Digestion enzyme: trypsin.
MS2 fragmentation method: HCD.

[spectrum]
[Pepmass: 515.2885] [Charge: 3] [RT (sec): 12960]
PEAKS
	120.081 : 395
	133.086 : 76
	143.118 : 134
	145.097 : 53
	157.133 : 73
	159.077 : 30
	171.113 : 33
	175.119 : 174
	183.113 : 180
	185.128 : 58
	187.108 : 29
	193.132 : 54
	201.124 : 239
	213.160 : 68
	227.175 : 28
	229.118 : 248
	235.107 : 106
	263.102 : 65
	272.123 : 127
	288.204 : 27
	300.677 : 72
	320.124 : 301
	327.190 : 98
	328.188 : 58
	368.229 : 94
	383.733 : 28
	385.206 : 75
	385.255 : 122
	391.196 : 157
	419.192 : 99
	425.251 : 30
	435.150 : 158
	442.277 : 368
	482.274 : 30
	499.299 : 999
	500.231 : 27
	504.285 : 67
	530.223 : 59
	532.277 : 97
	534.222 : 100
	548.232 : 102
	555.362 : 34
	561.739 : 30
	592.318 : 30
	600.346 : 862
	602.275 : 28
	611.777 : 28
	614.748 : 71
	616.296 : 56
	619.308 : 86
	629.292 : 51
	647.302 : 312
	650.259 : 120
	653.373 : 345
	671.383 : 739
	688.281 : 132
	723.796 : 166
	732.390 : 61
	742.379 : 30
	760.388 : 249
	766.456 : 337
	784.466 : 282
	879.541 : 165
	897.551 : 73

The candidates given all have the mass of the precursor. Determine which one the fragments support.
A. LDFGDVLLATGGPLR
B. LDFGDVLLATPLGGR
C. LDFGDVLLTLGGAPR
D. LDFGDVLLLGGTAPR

The answer is LDFGDVLLATGGPLR, option A. The b and y ion matches total 15 for A, 11 for B, 8 for C and 8 for D.

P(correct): 99%
Assigned peaks: 175.119: y1 | 288.204: y2 | 385.255: y3 | 193.132: y3++ | 442.277: y4 | 499.299: y5 | 600.346: y6 | 300.677: y6++ | 671.383: y7 | 784.466: y8 | 897.551: y9 | 229.118: b2 | 548.232: b5 | 647.302: b6 | 760.388: b7 | 368.229: y3-NH3 | 425.251: y4-NH3 | 482.274: y5-NH3 | 653.373: y7-H2O | 327.190: y7-H2O++ | 766.456: y8-H2O | 383.733: y8-H2O++ | 879.541: y9-H2O | 530.223: b5-H2O | 629.292: b6-H2O | 742.379: b7-H2O | 201.124: a2 | 619.308: a6 | 732.390: a7 | 157.133: internal LA-CO | 159.077: internal TG | 185.128: internal LA | 213.160: internal VL | 227.175: internal LL | 235.107: internal DF-CO | 263.102: internal DF | 272.123: internal GDV | 320.124: internal DFG | 328.188: internal DVL | 385.206: internal GDVL | 419.192: internal FGDV | 435.150: internal DFGD | 120.081: imm F